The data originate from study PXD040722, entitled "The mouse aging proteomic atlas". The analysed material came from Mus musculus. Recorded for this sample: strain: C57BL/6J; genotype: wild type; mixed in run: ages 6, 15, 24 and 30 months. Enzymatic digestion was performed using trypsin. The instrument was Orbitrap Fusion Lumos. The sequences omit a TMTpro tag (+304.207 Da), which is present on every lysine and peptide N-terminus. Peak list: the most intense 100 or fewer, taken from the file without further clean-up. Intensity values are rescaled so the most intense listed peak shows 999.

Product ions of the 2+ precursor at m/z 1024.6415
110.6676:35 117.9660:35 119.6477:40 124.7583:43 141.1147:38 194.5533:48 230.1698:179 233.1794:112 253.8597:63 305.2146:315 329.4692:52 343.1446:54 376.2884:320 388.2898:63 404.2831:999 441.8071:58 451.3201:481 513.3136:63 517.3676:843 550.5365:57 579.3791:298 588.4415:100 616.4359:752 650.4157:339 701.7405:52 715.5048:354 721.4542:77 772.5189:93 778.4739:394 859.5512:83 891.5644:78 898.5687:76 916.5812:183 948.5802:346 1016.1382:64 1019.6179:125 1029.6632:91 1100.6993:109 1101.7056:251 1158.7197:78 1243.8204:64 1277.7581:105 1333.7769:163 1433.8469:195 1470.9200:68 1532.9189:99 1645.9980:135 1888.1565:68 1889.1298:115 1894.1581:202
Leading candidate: VLVVGSGIAGLGAAQK (prob. 99%)
Theoretical neutral mass: 2047.2651 Da | Intensity explained: 73% | Bonds covered: 15 of 15 | Protein: Peroxisomal N(1)-acetyl-spermine/spermidine oxidase (Paox, Q8C0L6) | Taxon: Mus musculus | Measured neutral mass: 2047.268 Da | Order taken from the database: none
Peak identities:
  305.21 intact tag
  376.29 a_1
  404.28 b_1
  451.32 y_1
  517.37 b_2
  579.38 y_2
  588.44 a_3
  616.44 b_3
  650.42 y_3
  715.50 b_4
  721.45 y_4
  772.52 b_5
  778.47 y_5
  859.55 b_6
  891.56 y_6
  898.57 b_7-18
  916.58 b_7
  948.58 y_7
  1019.62 y_8
  1029.66 b_8
  1100.70 b_9
  1333.78 y_12